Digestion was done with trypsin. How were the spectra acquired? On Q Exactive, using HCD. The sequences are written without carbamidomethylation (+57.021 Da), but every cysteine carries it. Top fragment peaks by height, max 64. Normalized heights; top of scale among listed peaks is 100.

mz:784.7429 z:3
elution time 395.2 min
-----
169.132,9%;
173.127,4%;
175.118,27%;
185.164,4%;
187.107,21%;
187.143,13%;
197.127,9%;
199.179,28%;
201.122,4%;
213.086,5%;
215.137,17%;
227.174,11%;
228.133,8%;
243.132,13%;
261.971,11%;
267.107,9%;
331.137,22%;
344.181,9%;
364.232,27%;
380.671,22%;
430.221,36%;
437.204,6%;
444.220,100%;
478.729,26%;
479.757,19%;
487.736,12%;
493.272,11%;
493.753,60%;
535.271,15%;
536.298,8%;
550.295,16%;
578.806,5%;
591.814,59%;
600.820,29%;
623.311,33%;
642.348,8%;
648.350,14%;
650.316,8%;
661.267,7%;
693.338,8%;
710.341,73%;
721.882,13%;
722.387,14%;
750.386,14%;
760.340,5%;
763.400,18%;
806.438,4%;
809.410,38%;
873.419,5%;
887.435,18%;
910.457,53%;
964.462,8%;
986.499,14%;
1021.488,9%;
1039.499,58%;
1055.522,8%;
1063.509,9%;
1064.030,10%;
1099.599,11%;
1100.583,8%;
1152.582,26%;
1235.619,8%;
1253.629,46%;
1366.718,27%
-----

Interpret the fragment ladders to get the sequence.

The precursor's neutral mass is 2351.207 Da, given m/z 784.7429 and charge 3+.

y ions, from the C-terminus, starting at water plus a proton (19.018):
y1 175.118: +156.100 = R
y ion 623.311: +448.193 = a gap, left open
y ion 710.341: +87.030 = S
y ion 809.410: +99.069 = V
y ion 910.457: +101.047 = T
y ion 1039.499: +129.042 = E
y ion 1152.582: +113.083 = L/I
y ion 1253.629: +101.047 = T
y ion 1366.718: +113.089 = L/I
Final y -> MH+: 985.50 = a gap, left open

b ions in order from the N-terminus, measured from a proton (1.007):
b2 227.174: +226.167 = tentatively L/I + L/I
b3 364.232: +137.058 = H
b4 493.272: +129.040 = E
b ion 887.435: +394.163 = a gap, left open
b ion 986.499: +99.064 = V

Reading, N- to C-terminus: {226.167}HE{394.163}VLTLETVS{448.193}R (unresolved stretches are given as masses). I and L are not distinguished.

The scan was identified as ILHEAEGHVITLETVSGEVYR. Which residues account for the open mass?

Gap 226.167 -> IL (226.168)
Gap 394.163 -> AEGH (394.160)
Gap 448.193 -> GEVY (448.196)
The peptide's calculated mass is 2351.212 Da.

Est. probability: 0.99
Assignments:
173.127 int(TV-CO)
175.118 y1
187.107 int(VS)
187.143 int(IT-CO)
197.127 int(IT-H2O)
199.179 a2
201.122 int(TV)
215.137 int(IT)
227.174 b2
243.132 int(LE)
267.107 int(HE)
344.181 int(TLE)
364.232 b3
444.220 b8++
493.272 b4
493.753 b9++
550.295 b10++
591.814 b11-H2O++
600.820 b11++
623.311 y5
648.350 b12-H2O++
710.341 y6
721.882 b13++
722.387 b13++ isotope
763.400 b14-H2O++
809.410 y7
887.435 b8
910.457 y8
986.499 b9
1021.488 y9-H2O
1039.499 y9
1152.582 y10
1235.619 y11-H2O
1253.629 y11
1366.718 y12